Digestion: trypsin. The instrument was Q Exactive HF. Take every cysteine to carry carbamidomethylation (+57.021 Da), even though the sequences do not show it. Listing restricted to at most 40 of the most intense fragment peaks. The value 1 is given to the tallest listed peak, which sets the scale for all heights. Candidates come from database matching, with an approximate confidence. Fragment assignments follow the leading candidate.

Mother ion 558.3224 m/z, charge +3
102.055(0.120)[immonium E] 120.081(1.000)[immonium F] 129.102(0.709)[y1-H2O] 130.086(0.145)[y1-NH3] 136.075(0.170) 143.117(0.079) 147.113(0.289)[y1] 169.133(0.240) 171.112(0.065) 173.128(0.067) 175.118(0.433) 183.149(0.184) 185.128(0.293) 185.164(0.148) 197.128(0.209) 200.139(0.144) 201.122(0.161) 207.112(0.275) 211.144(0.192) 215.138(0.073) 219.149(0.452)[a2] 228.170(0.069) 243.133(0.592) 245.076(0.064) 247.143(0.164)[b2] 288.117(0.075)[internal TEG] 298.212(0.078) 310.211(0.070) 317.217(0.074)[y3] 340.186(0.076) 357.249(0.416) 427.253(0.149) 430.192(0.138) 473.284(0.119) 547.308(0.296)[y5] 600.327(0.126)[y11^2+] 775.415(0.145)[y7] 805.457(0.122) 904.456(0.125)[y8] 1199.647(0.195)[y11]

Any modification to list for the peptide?
No, none.

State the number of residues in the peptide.
Peptide length = 15 residues.

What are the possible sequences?
FVVKPVVEEVTEGIK
Confidence in the match: very strong

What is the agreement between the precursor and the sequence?
By calculation the m/z is 558.3222, which means an error of +0.4 ppm.

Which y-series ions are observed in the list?
y1, y3, y5, y7, y8 and y11.

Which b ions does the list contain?
b2.